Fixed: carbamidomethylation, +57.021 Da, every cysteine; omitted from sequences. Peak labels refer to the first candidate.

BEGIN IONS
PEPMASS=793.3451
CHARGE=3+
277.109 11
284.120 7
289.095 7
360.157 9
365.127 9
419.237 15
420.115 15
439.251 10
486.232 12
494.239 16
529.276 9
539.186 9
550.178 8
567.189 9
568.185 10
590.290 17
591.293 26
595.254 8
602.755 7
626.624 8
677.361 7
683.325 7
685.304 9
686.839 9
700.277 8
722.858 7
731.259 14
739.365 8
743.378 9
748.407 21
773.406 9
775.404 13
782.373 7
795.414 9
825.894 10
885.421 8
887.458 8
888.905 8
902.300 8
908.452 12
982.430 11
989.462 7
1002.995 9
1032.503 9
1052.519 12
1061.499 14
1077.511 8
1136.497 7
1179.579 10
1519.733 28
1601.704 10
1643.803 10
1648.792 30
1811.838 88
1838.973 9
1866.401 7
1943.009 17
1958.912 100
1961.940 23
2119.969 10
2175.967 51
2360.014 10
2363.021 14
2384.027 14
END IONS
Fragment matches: 677.361 -> y6, 748.407 -> y7, 529.276 -> y10(2+), 686.839 -> y12(2+), 1519.733 -> y13, 1648.792 -> y14, 1811.838 -> y15, 1958.912 -> y16, 2175.967 -> y18, 420.115 -> b4, 567.189 -> b5, 365.127 -> internal GCF
Putative peptide: SDGCFYEFEWHTAAACVLSK, probability 90%
Precursor error: -0.4 ppm
Matched intensity: 41%
Cleavages seen: 9 of 19
Protein: Cation-independent mannose-6-phosphate receptor (Igf2r, Q07113)
Location: 596-615
Organism: Mus musculus
Precursor neutral mass: 2377.013 Da
Residues whose order the peaks leave open: S1-D2, G3-C4, E9-W10, H11-A13, A15-K20

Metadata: Origin (species): Mus musculus. Conditions of this sample: material: sperm from caudal epididymis; time: 8 weeks old; multiplexed genotypes: Tmem232 knockout and wild type. The proteins underwent trypsin digestion. The instrument in this experiment was timsTOF Pro. Peaks come from MaxQuant's processed lists, in which most multiply charged fragments are given as 1+.